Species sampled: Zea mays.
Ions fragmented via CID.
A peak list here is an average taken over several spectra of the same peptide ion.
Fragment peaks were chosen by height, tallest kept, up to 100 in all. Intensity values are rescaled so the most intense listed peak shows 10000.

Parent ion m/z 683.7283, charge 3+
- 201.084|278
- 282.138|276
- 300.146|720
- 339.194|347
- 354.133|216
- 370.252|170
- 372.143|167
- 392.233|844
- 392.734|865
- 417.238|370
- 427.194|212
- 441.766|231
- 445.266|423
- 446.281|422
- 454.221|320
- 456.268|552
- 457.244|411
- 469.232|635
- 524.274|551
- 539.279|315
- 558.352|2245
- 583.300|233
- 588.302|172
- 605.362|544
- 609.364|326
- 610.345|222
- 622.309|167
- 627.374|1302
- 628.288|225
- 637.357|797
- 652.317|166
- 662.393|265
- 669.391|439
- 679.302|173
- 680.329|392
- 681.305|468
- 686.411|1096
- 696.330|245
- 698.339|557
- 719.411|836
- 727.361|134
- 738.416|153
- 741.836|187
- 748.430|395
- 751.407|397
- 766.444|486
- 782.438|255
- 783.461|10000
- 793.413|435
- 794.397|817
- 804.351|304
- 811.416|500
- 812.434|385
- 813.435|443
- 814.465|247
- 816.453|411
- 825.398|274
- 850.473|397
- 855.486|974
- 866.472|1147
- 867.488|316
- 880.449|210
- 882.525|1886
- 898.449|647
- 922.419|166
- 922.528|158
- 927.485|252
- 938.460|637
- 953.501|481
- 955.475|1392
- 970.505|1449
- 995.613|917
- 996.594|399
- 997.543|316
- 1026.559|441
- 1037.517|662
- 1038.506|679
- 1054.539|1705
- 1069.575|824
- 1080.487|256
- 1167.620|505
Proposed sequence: VDLGNAQLSGVLVPQLGQLK
Certainty: confident, 99%
Alternative assignments: none in contention
Calculated monoisotopic mass: 2048.1630 Da
Interpreted peaks:
mz,ion
445.266,y4
558.352,y5
686.411,y6
783.461,y7
392.233,y7^2
882.525,y8
441.766,y8^2
995.613,y9
698.339,b7
811.416,b8
898.449,b9
955.475,b10
1054.539,b11
1167.620,b12
669.391,y6-NH3
766.444,y7-NH3
680.329,b7-H2O
681.305,b7-NH3
793.413,b8-H2O
794.397,b8-NH3
880.449,b9-H2O
1037.517,b11-NH3
927.485,a10
339.194,int. PQL
524.274,int. PQLGQ
637.357,int. PQLGQL
812.434,b8+i
1038.506,b11-NH3+i